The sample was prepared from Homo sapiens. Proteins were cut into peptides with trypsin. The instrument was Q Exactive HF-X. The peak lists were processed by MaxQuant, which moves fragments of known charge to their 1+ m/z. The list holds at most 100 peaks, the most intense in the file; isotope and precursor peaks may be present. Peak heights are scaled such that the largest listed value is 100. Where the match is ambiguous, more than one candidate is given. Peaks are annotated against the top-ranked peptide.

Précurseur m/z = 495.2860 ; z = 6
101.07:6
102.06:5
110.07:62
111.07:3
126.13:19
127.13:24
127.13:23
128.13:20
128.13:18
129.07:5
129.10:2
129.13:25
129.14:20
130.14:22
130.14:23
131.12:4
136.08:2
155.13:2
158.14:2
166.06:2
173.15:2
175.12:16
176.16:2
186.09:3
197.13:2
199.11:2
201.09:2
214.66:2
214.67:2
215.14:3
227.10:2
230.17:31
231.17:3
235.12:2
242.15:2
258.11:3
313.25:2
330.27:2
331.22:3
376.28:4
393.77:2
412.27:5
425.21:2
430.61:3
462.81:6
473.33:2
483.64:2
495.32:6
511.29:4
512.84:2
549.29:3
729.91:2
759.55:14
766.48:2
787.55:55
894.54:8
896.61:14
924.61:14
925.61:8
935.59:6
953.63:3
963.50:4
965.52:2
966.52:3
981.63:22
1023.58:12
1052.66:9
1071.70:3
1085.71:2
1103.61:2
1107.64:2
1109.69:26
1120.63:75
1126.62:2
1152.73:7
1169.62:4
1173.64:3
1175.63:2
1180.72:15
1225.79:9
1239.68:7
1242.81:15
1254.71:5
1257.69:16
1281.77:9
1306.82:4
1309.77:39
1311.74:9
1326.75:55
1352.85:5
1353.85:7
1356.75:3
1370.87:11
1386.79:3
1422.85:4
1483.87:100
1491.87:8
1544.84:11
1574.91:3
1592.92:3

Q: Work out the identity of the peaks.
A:
175.12 y1 +R
766.48 y4 +YAK[TMT6plex]
894.54 y5 +Q
1023.58 y6 +E
1120.63 y7 +P
1257.69 y8 +H
1356.75 y9 +V
1544.84 y11 +ST
331.22 b1 +[TMT6plex]-T
787.55 b3 +VK[TMT6plex]
924.61 b4 +H
462.81 b4++
981.63 b5 +G
1052.66 b6 +A
1109.69 b7 +G
1180.72 b8 +A
1309.77 b9 +E
1422.85 b10 +I
1103.61 y7-NH3
1239.68 y8-H2O
412.27 b2-H2O
1491.87 b11-H2O
1592.92 b12-H2O
1173.64 b18-H2O++
759.55 a3
896.61 a4
953.63 a5
1152.73 a8
1281.77 a9
129.07 internal-GA
186.09 internal-GAG
199.11 internal-PE-CO
201.09 internal-AE
227.10 internal-PE
235.12 internal-HP
258.11 internal-EQ
425.21 internal-STVH
101.07 Q immonium
102.06 E immonium
110.07 H immonium
136.08 Y immonium
230.17 intact tag
126.13 reporter ion
127.13 reporter ion
127.13 reporter ion
128.13 reporter ion
128.13 reporter ion
129.13 reporter ion
129.14 reporter ion
130.14 reporter ion
130.14 reporter ion
111.07 H immonium isotope
231.17 intact tag isotope
925.61 b4 isotope

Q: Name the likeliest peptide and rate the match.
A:
#1 [TMT6plex]-TVK[TMT6plex]HGAGAEISTVHPEQYAK[TMT6plex]R	near certain

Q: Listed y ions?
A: y1, y4, y5, y6, y7, y8, y9 and y11.